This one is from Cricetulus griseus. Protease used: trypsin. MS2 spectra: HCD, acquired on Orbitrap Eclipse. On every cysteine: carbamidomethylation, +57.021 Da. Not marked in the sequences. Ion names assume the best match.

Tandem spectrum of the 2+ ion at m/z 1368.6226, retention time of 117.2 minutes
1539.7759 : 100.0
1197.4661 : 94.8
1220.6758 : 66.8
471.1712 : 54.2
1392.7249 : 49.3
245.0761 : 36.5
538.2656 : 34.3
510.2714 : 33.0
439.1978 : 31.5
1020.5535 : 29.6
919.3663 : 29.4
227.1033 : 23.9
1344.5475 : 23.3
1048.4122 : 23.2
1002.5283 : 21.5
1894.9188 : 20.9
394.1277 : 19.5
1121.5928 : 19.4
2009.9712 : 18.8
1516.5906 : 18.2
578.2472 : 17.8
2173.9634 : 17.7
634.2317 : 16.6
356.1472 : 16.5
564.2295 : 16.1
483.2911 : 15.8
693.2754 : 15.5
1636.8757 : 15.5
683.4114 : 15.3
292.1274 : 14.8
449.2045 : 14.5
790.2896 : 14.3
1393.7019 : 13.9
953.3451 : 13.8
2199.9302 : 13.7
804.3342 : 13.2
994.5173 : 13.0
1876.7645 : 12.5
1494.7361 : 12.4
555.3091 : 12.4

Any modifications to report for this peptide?
No.

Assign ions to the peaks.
[(394.1277, "y3"), (564.2295, "y5"), (1197.4661, "y10"), (1344.5475, "y11"), (1516.5906, "y13"), (292.1274, "b3"), (439.1978, "b4"), (538.2656, "b5"), (1020.5535, "b10"), (1121.5928, "b11"), (1220.6758, "b12"), (1392.7249, "b14"), (1539.7759, "b15"), (1894.9188, "b18"), (2009.9712, "b19"), (953.3451, "y8-H2O"), (1002.5283, "b10-H2O"), (510.2714, "a5"), (227.1033, "internal PE"), (245.0761, "internal ED"), (356.1472, "internal PEE"), (449.2045, "internal DYGL"), (471.1712, "internal PEED"), (634.2317, "internal PEEDY")]

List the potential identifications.
1. YGAFVKPSAVTVGDFPEEDYGLDEM 99%

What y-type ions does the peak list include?
y3, y5, y10, y11 and y13.

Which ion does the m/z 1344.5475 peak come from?
The ion at m/z 1344.5475 is y11, corresponding to the last 11 residues (FPEEDYGLDEM), charge 1+.

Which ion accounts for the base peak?
The peak at m/z 1539.7759 is the ion b15, which here means the first 15 residues (YGAFVKPSAVTVGDF), charge 1+.

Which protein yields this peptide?
Tubulin-folding cofactor B (Tbcb, A0A9J7GNU9), residues 220 to 244 (other genes whose proteins hold it: 3).